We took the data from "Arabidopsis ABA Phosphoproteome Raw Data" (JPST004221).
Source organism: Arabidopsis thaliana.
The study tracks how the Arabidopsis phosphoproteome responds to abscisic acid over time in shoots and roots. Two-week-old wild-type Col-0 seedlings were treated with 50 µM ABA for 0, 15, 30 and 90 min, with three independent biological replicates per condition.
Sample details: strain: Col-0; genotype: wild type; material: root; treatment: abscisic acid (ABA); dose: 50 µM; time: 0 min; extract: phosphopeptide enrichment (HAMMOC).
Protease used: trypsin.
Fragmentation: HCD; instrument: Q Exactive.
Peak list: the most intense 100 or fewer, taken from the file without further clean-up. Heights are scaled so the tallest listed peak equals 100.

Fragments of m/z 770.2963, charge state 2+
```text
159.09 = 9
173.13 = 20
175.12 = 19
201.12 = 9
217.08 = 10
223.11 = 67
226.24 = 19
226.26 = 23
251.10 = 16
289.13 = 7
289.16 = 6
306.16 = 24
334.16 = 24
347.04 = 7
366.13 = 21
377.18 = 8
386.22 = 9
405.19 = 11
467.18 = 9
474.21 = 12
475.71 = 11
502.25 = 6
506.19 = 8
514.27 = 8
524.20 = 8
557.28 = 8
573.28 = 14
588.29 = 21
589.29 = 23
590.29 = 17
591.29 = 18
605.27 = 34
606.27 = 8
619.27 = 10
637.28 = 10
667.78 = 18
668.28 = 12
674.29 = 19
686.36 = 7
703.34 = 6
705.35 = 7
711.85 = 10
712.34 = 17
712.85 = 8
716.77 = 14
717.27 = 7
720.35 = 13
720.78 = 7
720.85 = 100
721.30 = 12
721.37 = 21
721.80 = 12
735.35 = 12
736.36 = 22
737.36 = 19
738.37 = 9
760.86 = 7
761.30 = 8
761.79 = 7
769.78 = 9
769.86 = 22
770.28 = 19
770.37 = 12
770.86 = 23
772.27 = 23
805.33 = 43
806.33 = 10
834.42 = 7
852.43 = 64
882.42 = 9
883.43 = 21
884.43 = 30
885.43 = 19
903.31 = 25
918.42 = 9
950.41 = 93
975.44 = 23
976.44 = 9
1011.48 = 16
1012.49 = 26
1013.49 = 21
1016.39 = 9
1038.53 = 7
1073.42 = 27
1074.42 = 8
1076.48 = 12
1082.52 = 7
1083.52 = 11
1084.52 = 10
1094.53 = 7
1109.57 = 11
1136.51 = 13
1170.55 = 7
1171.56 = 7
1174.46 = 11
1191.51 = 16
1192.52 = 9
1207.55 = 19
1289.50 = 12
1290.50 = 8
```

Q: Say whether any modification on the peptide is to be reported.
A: Yes, the peptide is modified: phosphorylation on S8.

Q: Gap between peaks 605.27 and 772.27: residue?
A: Spacing 167.00 -> serine (S) with phosphorylation, residue mass 167.00.

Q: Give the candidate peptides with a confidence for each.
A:
1. SYDTGLMS(+79.97)PMSDR	0.99

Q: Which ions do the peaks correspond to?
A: 223.11 is a2, 805.33 is y7-H3PO4, 605.27 is y5, 1073.42 is y9, 903.31 is y7, 975.44 is y9-H3PO4, 772.27 is y6, 366.13 is b3, 175.12 is y1, 674.29 is y6-H3PO4, 1191.51 is y11-H3PO4, 251.10 is b2, 1076.48 is y10-H3PO4, 1289.50 is y11, 1174.46 is y10, 806.33 is y7-H3PO4 isotope, 619.27 is b6-H2O, 637.28 is b6, 467.18 is b4, 918.42 is y8-H3PO4, 1016.39 is y8, 976.44 is y9-H3PO4 isotope, 1192.52 is y11-H3PO4 isotope, 377.18 is y3, 524.20 is b5, 1074.42 is y9 isotope, 606.27 is y5 isotope, 761.30 is prec-H2O++, 1290.50 is y11 isotope, 506.19 is b5-H2O, 761.79 is prec-H2O++ isotope

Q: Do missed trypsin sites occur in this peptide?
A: Missed cleavages: none.

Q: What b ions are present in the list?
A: b2, b3, b4, b5 and b6.

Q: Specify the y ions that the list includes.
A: y1, y3, y5, y6, y7, y8, y9, y10 and y11.